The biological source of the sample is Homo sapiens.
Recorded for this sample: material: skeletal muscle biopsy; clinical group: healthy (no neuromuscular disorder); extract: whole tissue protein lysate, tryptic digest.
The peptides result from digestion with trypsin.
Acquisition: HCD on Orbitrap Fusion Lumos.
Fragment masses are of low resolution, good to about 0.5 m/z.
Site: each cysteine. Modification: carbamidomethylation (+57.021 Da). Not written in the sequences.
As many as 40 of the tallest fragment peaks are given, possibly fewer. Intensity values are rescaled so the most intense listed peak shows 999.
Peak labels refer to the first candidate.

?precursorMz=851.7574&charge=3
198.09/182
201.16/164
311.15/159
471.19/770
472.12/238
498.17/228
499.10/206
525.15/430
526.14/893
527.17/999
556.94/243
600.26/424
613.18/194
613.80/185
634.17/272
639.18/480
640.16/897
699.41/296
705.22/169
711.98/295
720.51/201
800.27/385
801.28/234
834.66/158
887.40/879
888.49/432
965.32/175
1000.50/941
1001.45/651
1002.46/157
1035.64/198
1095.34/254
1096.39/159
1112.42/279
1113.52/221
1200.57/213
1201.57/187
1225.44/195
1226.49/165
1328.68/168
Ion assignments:
m/z 198.09: b(2)-H2O
m/z 471.19: y(4)
m/z 472.12: y(4) iso1
m/z 600.26: y(5)
m/z 613.18: b(11) 2+
m/z 634.17: b(6)-NH3
m/z 699.41: y(6)
m/z 705.22: b(7)-NH3
m/z 711.98: b(13)-H2O 2+
m/z 800.27: y(7)
m/z 801.28: y(7) iso1
m/z 887.40: y(8)
m/z 888.49: y(8) iso1
m/z 965.32: b(9)
m/z 1000.50: y(9)
m/z 1001.45: y(9) iso1
m/z 1095.34: b(10)-NH3
m/z 1096.39: b(10)-NH3 iso1
m/z 1112.42: b(10)
m/z 1200.57: y(11)
m/z 1201.57: y(11) iso1
m/z 1225.44: b(11)
m/z 1226.49: b(11) iso1
m/z 1328.68: y(12)
Plausible peptides:
#1 QSSANYAENFIQSIISTVEPAQR [99%]
Modifications: none
Molecular formula: C110H173N31O39
Error: -0.1 ppm
Share of listed intensity explained: 58%
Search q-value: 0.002
Precursor neutral mass: 2552.250 Da
Residues the ladder does not order: Q1-N9, S13-I14, P20-R23